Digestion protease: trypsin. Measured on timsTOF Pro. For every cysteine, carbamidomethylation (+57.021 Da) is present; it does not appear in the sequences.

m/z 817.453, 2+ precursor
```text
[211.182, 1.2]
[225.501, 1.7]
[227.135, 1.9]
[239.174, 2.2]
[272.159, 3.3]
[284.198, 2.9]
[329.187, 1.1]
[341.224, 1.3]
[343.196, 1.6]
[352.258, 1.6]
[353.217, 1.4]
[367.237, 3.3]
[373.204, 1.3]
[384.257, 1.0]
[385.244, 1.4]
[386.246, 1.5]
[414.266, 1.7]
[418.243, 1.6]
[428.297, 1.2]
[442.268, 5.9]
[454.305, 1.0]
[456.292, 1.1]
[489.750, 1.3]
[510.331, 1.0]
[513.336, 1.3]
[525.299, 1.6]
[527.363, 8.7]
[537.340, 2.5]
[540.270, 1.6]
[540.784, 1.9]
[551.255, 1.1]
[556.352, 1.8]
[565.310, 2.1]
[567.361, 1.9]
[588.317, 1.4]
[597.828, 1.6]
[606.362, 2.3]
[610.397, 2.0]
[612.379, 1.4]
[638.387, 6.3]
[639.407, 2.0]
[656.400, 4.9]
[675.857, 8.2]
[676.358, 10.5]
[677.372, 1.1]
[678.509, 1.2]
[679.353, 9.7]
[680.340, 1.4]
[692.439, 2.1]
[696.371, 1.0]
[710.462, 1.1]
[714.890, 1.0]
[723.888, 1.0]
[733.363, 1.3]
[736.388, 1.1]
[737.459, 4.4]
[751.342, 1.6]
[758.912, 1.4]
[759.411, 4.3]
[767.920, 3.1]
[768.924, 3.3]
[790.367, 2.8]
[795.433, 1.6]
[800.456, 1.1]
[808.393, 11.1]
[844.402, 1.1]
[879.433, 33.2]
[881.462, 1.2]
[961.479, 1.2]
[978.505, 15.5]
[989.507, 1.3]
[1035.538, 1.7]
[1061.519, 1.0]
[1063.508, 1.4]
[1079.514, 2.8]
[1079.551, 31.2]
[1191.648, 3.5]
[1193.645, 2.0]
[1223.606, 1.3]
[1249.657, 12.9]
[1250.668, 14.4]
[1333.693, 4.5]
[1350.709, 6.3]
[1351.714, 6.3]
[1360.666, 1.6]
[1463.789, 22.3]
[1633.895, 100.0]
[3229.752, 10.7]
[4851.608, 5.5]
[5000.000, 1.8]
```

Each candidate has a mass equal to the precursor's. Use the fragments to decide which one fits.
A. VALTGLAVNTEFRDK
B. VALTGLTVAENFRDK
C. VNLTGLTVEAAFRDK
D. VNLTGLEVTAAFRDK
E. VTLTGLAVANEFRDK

Candidate B.

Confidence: 0.99
Ion assignments:
m/z 272.159: int. LTG
m/z 284.198: b3
m/z 343.196: int. ALTG
m/z 367.237: b4-H2O
m/z 385.244: b4
m/z 418.243: y3
m/z 442.268: b5
m/z 489.750: y8++
m/z 537.340: b6-H2O
m/z 565.310: y4
m/z 638.387: b7-H2O
m/z 656.400: b7
m/z 675.857: y12++
m/z 676.358: y12++ iso1
m/z 679.353: y5
m/z 723.888: y13-NH3++
m/z 737.459: b8-H2O
m/z 758.912: y14-H2O++
m/z 759.411: y14-NH3++
m/z 767.920: y14++
m/z 808.393: y6
m/z 879.433: y7
m/z 961.479: y8-NH3
m/z 978.505: y8
m/z 1079.551: y9
m/z 1249.657: y11
m/z 1250.668: y11 iso1
m/z 1350.709: y12
m/z 1351.714: y12 iso1
m/z 1463.789: y13
m/z 1633.895: precursor